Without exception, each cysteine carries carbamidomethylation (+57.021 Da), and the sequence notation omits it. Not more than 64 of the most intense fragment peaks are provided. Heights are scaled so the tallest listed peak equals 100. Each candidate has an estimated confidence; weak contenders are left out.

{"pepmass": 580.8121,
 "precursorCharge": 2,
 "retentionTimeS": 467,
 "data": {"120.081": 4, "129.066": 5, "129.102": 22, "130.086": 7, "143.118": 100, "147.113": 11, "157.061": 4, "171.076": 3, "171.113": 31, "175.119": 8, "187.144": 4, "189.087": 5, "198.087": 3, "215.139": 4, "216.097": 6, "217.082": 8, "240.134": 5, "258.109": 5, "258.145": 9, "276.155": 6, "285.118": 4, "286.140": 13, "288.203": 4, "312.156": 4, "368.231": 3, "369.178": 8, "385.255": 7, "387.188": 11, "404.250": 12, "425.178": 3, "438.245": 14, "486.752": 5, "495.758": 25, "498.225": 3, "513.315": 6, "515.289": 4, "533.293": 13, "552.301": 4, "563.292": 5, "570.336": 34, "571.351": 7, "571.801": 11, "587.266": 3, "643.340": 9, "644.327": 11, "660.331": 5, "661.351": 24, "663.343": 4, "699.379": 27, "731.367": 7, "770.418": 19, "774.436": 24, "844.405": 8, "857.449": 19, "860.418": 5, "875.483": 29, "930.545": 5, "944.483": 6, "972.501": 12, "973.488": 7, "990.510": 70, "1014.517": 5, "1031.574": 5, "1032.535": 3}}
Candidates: {"GIDTLQEKEK": "high"}
Mods: none | Formula: C49H85N13O19 | Monoisotopic mass: 1159.6085 Da | Error: +1.0 ppm | Matched intensity: 69% | Bond coverage: 9 of 9 | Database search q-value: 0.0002 | Measured neutral mass: 1159.610 Da
Explained peaks:
| m/z | ion |
|---|---|
| 143.118 | a2 |
| 990.510 | y8 |
| 171.113 | b2 |
| 875.483 | y7 |
| 495.758 | y8++ |
| 774.436 | y6 |
| 661.351 | y5 |
| 129.102 | y1-H2O |
| 438.245 | y7++ |
| 286.140 | b3 |
| 533.293 | y4 |
| 404.250 | y3 |
| 972.501 | y8-H2O |
| 147.113 | y1 |
| 387.188 | b4 |
| 644.327 | y5-NH3 |
| 571.801 | p-H2O++ |
| 258.145 | a3 |
| 643.340 | y5-H2O |
| 217.082 | internal DT |
| 369.178 | b4-H2O |
| 973.488 | y8-NH3 |
| 130.086 | y1-NH3 |
| 276.155 | y2 |
| 1014.517 | b9 |
| 486.752 | y8-H2O++ |
| 189.087 | internal DT-CO |
| 258.109 | internal QE |
| 187.144 | internal TL-CO |
| 215.139 | internal TL |
| 552.301 | y9++ |

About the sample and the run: Digestion was done with trypsin. Fragmented using HCD.